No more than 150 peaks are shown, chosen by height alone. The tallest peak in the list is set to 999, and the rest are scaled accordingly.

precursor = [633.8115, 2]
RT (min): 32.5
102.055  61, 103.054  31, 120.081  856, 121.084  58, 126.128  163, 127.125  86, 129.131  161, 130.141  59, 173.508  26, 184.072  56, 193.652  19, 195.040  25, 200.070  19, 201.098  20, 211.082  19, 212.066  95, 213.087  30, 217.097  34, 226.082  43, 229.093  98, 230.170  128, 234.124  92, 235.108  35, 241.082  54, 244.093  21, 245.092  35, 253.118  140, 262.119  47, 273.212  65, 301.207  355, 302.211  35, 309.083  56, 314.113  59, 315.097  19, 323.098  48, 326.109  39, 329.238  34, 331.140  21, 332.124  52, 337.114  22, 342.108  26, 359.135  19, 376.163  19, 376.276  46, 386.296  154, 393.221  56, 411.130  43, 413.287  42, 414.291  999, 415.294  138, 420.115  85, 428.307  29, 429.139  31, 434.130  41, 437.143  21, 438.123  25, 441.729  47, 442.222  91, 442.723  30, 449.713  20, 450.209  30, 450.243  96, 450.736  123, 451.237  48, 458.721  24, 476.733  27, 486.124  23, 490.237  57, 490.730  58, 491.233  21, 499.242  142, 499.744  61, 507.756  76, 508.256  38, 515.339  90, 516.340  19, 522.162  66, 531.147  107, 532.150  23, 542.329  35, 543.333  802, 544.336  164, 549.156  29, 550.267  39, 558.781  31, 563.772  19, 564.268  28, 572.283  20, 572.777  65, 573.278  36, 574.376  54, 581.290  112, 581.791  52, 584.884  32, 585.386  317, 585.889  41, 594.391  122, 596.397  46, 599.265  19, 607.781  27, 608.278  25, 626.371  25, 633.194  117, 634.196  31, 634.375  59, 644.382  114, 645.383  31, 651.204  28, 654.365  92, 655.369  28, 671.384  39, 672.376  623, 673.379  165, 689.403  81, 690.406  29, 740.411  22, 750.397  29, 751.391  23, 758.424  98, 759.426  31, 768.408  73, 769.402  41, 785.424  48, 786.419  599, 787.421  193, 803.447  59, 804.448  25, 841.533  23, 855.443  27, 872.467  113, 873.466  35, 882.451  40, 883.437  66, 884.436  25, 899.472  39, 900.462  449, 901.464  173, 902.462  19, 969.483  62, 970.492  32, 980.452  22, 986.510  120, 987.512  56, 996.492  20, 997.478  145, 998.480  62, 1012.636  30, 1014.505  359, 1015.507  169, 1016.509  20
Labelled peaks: 102.055 -> E immonium | 120.081 -> F immonium | 121.084 -> F immonium M+1 | 126.128 -> reporter | 127.125 -> reporter | 129.131 -> reporter | 130.141 -> reporter | 201.098 -> internal NN-CO | 226.082 -> internal EN-H2O | 229.093 -> internal NN | 230.170 -> intact tag | 234.124 -> internal NF-CO | 235.108 -> y2-H2O | 244.093 -> internal EN | 253.118 -> y2 | 262.119 -> internal NF | 273.212 -> a1 | 301.207 -> b1 | 302.211 -> b1 M+1 | 376.163 -> internal NNF | 386.296 -> a2 | 414.291 -> b2 | 415.294 -> b2 M+1 | 515.339 -> a3 | 516.340 -> a3 M+1 | 543.333 -> b3 | 544.336 -> b3 M+1 | 644.382 -> a4 | 645.383 -> a4 M+1 | 654.365 -> b4-H2O | 655.369 -> b4-H2O M+1 | 672.376 -> b4 | 673.379 -> b4 M+1 | 758.424 -> a5 | 759.426 -> a5 M+1 | 768.408 -> b5-H2O | 786.419 -> b5 | 787.421 -> b5 M+1 | 872.467 -> a6 | 873.466 -> a6 M+1 | 882.451 -> b6-H2O | 883.437 -> b6-NH3 | 884.436 -> b6-NH3 M+1 | 900.462 -> b6 | 901.464 -> b6 M+1 | 902.462 -> b6 M+2 | 986.510 -> a7 | 987.512 -> a7 M+1 | 996.492 -> b7-H2O | 997.478 -> b7-NH3 | 998.480 -> b7-NH3 M+1 | 1014.505 -> b7 | 1015.507 -> b7 M+1 | 1016.509 -> b7 M+2
Best candidate: (tmt)-AIEENNNFS
Probability correct: 70%
Other possibilities: (tmt)-ALEENNNFS (prob. 25%)

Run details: Sample origin: Homo sapiens. Conditions of this sample: material: pituitary tumour tissue; clinical group: non-functioning pituitary tumour; extract: TiO2 phosphopeptide enrichment; tmt channels: non-invasive/non-recurrent (126), invasive (127, 129), recurrent (130); fraction: bRPLC fraction 8. Proteins were cut into peptides with trypsin. MS instrument: LTQ Orbitrap | fragmentation: HCD.